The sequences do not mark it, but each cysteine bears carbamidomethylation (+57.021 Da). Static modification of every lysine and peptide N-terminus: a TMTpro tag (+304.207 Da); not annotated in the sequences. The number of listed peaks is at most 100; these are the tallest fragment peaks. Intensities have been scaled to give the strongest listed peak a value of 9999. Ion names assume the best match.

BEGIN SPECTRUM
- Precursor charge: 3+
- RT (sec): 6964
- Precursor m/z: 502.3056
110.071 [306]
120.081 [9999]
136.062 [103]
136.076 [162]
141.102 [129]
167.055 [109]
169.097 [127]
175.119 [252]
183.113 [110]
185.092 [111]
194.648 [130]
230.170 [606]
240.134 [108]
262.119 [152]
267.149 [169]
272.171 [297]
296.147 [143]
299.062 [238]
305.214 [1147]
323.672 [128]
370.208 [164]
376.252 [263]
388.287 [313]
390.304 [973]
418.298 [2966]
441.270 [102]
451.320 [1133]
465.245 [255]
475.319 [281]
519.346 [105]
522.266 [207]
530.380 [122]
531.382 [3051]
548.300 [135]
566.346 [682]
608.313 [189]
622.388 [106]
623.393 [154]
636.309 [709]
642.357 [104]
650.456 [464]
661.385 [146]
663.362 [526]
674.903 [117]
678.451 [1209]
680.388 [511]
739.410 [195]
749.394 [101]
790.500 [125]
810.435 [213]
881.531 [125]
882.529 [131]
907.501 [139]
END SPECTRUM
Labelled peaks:
imm. F: 120.081
internal FN: 262.119
tag ion: 305.214
a1: 390.304
b1: 418.298
y1: 451.320
b2: 531.382
y2: 566.346
a3: 650.456
y3-NH3: 663.362
b3: 678.451
y3: 680.388
y4-NH3: 810.435
Plausible peptides:
- ILFFNDK, 99%
Mods: only the fixed ones | Chemical formula: C60[13C]14H115N11[15N]4O17 | Precursor error: +0.2 ppm | Measured neutral mass: 1503.895 Da

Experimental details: Species sampled: Homo sapiens. Peptides were generated by digestion with trypsin. Spectra were recorded on Orbitrap Exploris 480 using HCD fragmentation.